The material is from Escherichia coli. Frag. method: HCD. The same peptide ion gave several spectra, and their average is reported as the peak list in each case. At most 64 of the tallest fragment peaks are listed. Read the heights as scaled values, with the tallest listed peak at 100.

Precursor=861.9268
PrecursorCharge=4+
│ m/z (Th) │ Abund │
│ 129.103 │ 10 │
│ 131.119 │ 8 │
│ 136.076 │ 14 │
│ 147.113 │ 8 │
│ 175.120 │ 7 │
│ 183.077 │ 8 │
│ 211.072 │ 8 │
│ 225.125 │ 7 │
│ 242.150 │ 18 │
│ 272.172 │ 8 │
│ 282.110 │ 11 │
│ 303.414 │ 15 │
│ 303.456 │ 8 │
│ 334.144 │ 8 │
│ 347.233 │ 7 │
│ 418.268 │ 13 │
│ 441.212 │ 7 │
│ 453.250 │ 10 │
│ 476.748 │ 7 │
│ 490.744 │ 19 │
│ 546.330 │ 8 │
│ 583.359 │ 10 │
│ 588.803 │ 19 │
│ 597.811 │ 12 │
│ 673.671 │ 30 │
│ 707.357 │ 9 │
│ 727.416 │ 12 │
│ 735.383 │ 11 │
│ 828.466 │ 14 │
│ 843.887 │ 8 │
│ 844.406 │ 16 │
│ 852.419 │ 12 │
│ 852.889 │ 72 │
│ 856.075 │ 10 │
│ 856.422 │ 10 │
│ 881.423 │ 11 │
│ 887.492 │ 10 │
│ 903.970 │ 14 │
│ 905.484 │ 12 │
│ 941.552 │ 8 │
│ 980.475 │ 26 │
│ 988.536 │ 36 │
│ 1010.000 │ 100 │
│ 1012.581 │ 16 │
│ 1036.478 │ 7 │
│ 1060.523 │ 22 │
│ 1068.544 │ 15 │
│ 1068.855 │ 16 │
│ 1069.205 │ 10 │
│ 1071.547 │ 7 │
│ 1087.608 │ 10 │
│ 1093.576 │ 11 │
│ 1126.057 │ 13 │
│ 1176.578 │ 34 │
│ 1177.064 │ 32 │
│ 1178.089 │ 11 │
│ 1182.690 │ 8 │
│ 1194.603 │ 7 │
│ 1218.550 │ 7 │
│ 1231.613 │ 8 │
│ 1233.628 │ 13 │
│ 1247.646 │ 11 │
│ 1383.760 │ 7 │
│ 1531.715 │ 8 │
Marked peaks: 147.113 = y1, 887.492 = y7, 988.536 = y8, 903.970 = y14^2, 1010.000 = y16^2, 673.671 = y16^3, 1060.523 = y17^2, 707.357 = y17^3, 1126.057 = y18^2, 1176.578 = y19^2, 1068.544 = y27^3, 242.150 = b2, 881.423 = b8, 441.212 = b8^2, 980.475 = b9, 490.744 = b9^2, 1093.576 = b10, 1194.603 = b11, 597.811 = b11^2, 129.103 = y1-18, 225.125 = b2-17, 588.803 = b11-18^2, 334.144 = internal-TMT, 136.076 = immonium Y, 1177.064 = y19^2 isotope
Possible sequences:
1. IQEASHSQVLTMTPDYQSHFRTIEELQQK (high, 90%)
Formula: C149H234N42O50S